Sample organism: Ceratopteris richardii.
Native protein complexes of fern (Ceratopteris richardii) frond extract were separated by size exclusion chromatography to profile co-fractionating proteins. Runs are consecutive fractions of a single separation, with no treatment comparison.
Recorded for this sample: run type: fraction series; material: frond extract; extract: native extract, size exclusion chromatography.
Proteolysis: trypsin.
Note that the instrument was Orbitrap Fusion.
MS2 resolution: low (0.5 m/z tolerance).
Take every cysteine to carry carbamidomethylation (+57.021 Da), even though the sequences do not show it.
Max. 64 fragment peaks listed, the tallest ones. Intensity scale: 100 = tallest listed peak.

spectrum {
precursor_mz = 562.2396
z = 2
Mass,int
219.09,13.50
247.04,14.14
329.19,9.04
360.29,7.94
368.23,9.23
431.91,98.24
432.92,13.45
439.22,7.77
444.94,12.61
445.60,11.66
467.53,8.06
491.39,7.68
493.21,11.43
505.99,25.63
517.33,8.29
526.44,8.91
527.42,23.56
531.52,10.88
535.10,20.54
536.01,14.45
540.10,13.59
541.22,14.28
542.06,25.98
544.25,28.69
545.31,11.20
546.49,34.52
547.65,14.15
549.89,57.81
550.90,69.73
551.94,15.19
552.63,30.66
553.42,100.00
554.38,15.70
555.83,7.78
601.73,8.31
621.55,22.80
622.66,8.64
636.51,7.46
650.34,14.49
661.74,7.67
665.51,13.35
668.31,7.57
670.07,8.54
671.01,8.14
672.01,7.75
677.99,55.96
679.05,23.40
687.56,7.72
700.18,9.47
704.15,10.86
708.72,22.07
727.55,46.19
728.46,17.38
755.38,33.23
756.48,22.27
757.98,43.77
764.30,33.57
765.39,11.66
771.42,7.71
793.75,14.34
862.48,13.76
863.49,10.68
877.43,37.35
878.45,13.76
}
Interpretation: DMLNDWDSK (secure)
Modified residues: none | Formula: C47H70N12O18S | Theoretical neutral mass: 1122.4652 Da | Mass error: -0.5 ppm | Backbone bonds with an ion: 4 of 8 | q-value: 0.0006 | From protein: 3,4-dihydroxy-2-butanone kinase (KP509_04G100300, A0A8T2UVN3) | Protein positions: 395-403 | Neutral mass: 1122.465 Da | Stretches of unproven order: D1-M2, W6-K9
Peak labels:
y4+ 535.10
y5+ 650.34
y6+ 764.30
y7+ 877.43
y7++ 439.22
b2+ 247.04
b3+ 360.29
a2+ 219.09
precursor-H2O++ 553.42
y6+ iso1 765.39
y7+ iso1 878.45